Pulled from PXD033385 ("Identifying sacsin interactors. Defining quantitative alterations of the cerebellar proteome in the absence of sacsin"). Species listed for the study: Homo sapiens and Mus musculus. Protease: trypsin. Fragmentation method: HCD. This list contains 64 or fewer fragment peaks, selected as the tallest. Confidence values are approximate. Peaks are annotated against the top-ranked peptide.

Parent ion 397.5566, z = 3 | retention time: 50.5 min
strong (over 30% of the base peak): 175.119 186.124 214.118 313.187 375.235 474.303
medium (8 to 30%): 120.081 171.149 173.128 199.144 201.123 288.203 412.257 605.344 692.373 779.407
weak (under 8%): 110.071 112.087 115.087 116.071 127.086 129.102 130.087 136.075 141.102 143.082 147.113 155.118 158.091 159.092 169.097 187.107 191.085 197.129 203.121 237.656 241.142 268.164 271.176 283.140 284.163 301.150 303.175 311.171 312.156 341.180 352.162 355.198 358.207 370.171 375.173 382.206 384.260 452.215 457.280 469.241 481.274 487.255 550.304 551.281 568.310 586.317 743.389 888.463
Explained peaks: 175.119: y1 +R, 288.203: y2 +L, 375.235: y3 +S, 474.303: y4 +V, 237.656: y4^2+, 605.344: y5 +M, 303.175: y5^2+, 692.373: y6 +S, 779.407: y7 +S, 199.144: b2 +VV, 313.187: b3 +N, 412.257: b4 +V, 586.317: b6 +SS, 158.091: y1-NH3, 271.176: y2-NH3, 358.207: y3-NH3, 457.280: y4-NH3, 481.274: b5-H2O, 568.310: b6-H2O, 171.149: a2, 384.260: a4, 169.097: VS-H2O internal, 173.128: SL-CO internal, 186.124: VN-CO internal, 187.107: VS internal, 201.123: SL internal, 214.118: VN internal, 283.140: NVS-H2O internal, 301.150: NVS internal, 112.087: imm(R-NH3)
Peptide: VVNVSSMVSLR
Reliability: secure
Modifications: none
Theoretical neutral mass: 1189.6489 Da
Error: -0.8 ppm
Intensity explained: 78%
Backbone bonds with an ion: 9 of 10
From protein: Carbonyl reductase [NADPH] 1 (Cbr1, P48758)
Protein positions: 135-145
Measured neutral mass: 1189.648 Da
Residues whose order the peaks leave open: none